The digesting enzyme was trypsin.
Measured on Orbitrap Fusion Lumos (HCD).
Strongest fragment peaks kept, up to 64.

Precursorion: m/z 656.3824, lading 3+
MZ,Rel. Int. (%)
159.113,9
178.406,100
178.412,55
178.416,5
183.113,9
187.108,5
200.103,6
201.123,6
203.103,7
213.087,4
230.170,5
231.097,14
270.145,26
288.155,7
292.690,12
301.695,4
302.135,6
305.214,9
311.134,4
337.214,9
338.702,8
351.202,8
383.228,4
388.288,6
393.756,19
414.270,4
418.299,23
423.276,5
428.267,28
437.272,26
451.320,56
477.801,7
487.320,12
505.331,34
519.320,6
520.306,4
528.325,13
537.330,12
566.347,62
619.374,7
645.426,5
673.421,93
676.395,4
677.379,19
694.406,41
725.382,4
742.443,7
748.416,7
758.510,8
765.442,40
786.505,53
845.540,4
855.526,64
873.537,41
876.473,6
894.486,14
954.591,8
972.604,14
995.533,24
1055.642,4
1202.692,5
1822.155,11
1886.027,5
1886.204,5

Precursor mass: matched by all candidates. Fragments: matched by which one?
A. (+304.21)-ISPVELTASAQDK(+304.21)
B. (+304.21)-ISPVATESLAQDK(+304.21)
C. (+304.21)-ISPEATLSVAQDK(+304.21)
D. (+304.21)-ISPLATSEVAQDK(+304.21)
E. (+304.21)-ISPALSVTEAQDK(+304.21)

Select E ((+304.21)-ISPALSVTEAQDK(+304.21)). Matched b and y fragment ions: 8 for A, 9 for B, 8 for C, 9 for D and 14 for E.

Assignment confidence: 0.99
Marked peaks: 451.320 -> y(1) +K(+304.21), 566.347 -> y(2) +D, 694.406 -> y(3) +Q, 765.442 -> y(4) +A, 383.228 -> y(4)++, 894.486 -> y(5) +E, 995.533 -> y(6) +T, 418.299 -> b(1) +(+304.21)-I, 505.331 -> b(2) +S, 673.421 -> b(4) +PA, 786.505 -> b(5) +L, 873.537 -> b(6) +S, 972.604 -> b(7) +V, 1202.692 -> b(9) +TE, 676.395 -> y(3)-H2O, 677.379 -> y(3)-NH3, 338.702 -> y(3)-H2O++, 748.416 -> y(4)-NH3, 876.473 -> y(5)-H2O, 487.320 -> b(2)-H2O, 855.526 -> b(6)-H2O, 954.591 -> b(7)-H2O, 1055.642 -> b(8)-H2O, 645.426 -> a(4), 758.510 -> a(5), 845.540 -> a(6), 159.113 -> int SV-CO, 183.113 -> int LS-H2O, 187.108 -> int SV, 200.103 -> int AQ, 201.123 -> int LS, 203.103 -> int TE-CO, 213.087 -> int TE-H2O, 231.097 -> int TE, 270.145 -> int SVT-H2O, 288.155 -> int SVT, 302.135 -> int TEA, 305.214 -> intact tag